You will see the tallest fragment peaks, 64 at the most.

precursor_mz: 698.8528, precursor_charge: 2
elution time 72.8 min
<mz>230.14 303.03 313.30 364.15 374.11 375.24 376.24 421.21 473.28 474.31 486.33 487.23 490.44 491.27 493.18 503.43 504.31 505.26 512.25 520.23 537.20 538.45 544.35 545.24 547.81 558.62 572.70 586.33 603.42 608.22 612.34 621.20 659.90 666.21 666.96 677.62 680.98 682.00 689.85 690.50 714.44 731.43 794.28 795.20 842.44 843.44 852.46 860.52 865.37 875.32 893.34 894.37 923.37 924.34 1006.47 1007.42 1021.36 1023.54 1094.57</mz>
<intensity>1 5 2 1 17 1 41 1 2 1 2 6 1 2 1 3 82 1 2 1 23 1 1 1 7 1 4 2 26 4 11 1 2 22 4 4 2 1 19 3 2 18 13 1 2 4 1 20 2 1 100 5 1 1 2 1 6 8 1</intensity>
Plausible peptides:
* (ac)-MEAYEQVQK(tmt) - 0.99
Modified residues: acetylation on the N-terminus and a TMT 6/10/11-plex tag on K9
Chemical formula: C58[13C]4H98N13[15N]O20S
Error: +0.2 ppm
Bonds covered: 8 of 8
Protein's organism: Homo sapiens
Labelled peaks: 893.34 [b7] | 504.31 [y2] | 376.24 [y1] | 603.42 [y3] | 537.20 [b4] | 666.21 [b5] | 860.52 [y5] | 689.85 [p-H2O²⁺] | 731.43 [y4] | 374.11 [b3] | 794.28 [b6] | 612.34 [y8²⁺] | 1023.54 [y6] | 547.81 [y7²⁺] | 487.23 [y2-NH3] | 1021.36 [b8] | 303.03 [b2] | 894.37 [b7 13C] | 843.44 [y5-NH3] | 503.43 [y6-H2O²⁺] | 586.33 [y3-NH3] | 865.37 [a7] | 714.44 [y4-NH3] | 512.25 [y6²⁺] | 486.33 [y2-H2O] | 375.24 [b3 13C] | 505.26 [y2 13C] | 795.20 [b6 13C]

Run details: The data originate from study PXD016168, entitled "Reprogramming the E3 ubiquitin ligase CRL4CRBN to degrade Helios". Species of origin: Homo sapiens. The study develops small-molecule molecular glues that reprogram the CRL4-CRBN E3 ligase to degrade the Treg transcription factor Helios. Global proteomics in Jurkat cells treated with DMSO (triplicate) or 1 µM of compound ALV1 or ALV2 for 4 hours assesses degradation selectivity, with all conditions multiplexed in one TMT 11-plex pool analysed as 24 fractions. Conditions of this sample: run type: fraction series; strain: Jurkat; material: cells; health: T-cell acute lymphoblastic leukemia cell line; time: 4 hours; tmt channels: vehicle (DMSO) x3, ALV1 1 µM, ALV2 1 µM; fraction: 6. Protein cleavage by trypsin. Measured on Orbitrap Fusion Lumos (CID). Fragment masses are of low resolution, good to about 0.5 m/z.